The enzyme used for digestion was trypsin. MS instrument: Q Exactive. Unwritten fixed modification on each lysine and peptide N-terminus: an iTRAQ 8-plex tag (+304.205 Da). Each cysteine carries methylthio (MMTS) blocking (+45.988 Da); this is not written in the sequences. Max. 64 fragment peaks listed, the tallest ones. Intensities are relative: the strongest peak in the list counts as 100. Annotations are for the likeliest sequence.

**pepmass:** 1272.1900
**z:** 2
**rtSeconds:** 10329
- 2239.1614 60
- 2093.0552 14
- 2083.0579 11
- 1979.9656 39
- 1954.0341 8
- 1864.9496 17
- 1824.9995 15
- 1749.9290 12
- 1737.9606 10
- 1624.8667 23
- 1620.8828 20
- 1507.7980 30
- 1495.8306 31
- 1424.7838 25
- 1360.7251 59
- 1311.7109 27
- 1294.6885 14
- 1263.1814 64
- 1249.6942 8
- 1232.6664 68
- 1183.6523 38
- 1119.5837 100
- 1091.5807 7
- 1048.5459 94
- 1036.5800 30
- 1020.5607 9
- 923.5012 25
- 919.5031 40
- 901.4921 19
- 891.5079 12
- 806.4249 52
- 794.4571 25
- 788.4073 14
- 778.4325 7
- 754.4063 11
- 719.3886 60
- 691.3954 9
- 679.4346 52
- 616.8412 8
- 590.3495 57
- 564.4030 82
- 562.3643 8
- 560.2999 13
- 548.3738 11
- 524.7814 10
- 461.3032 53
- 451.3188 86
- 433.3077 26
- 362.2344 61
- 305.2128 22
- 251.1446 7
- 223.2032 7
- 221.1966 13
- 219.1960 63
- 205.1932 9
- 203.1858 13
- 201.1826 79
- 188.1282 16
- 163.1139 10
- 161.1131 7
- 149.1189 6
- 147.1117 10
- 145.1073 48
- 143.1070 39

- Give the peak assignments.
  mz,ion
1119.5837,b8
1048.5459,b7
451.3188,y1
564.4030,y2
1232.6664,b9
1263.1814,precursor-H2O(2+)
362.2344,b1
719.3886,b4
1360.7251,b10
590.3495,b3
461.3032,b2
806.4249,b5
679.4346,y3
919.5031,b6
1979.9656,b15
1183.6523,y7
1495.8306,y10
1036.5800,y6
1507.7980,b11
1311.7109,y8
433.3077,a2
794.4571,y4
923.5012,y5
1424.7838,y9
1624.8667,y11
305.2128,cleaved tag
1620.8828,b12
901.4921,b6-H2O
1864.9496,b14
1824.9995,y13
788.4073,b5-H2O
1294.6885,y8-NH3
2093.0552,b16
891.5079,a6
1749.9290,b13
2083.0579,y15
1737.9606,y12
691.3954,a4
1954.0341,y14
1091.5807,y16(2+)

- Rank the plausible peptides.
  GVEESLEALQFLEN[Deamidated]DLK [confident]